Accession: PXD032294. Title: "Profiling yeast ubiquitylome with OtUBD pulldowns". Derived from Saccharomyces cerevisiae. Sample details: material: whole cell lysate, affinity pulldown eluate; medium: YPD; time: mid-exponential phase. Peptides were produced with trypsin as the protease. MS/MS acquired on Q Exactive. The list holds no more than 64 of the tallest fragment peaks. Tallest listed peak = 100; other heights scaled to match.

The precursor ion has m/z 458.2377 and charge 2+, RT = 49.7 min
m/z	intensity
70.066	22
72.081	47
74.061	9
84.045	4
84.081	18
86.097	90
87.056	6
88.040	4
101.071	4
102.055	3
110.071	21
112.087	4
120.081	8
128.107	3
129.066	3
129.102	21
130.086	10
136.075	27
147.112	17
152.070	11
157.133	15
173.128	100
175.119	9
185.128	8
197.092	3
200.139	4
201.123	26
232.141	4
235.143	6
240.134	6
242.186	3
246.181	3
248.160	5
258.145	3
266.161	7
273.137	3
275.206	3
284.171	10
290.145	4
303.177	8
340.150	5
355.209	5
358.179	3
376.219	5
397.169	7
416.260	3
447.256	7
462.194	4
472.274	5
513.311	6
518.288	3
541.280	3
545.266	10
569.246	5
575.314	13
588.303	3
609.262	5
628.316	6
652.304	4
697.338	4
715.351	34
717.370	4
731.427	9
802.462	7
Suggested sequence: SLSSWAHK (99%)
Modified residues: none
Elemental formula: C41H62N12O12
Monoisotopic mass: 914.4610 Da
Precursor error: -0.2 ppm
Cleavages seen: 5 of 7
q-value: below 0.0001
Observed mass: 914.461 Da
Fragment matches:
70.066	22	?
72.081	47	?
74.061	9	?
84.045	4	?
84.081	18	imm. K-NH3
86.097	90	imm. L/I
87.056	6	?
88.040	4	?
101.071	4	?
102.055	3	?
110.071	21	imm. H
112.087	4	?
120.081	8	?
128.107	3	?
129.066	3	?
129.102	21	y1-H2O
130.086	10	y1-NH3
136.075	27	?
147.112	17	y1
152.070	11	?
157.133	15	?
173.128	100	a2
175.119	9	?
185.128	8	?
197.092	3	?
200.139	4	?
201.123	26	b2
232.141	4	?
235.143	6	?
240.134	6	?
242.186	3	?
246.181	3	?
248.160	5	?
258.145	3	?
266.161	7	y2-H2O
273.137	3	?
275.206	3	?
284.171	10	y2
290.145	4	?
303.177	8	?
340.150	5	?
355.209	5	y3
358.179	3	y6^2
376.219	5	?
397.169	7	?
416.260	3	?
447.256	7	?
462.194	4	?
472.274	5	?
513.311	6	?
518.288	3	?
541.280	3	?
545.266	10	?
569.246	5	?
575.314	13	?
588.303	3	?
609.262	5	?
628.316	6	y5
652.304	4	?
697.338	4	y6-H2O
715.351	34	y6
717.370	4	?
731.427	9	?
802.462	7	?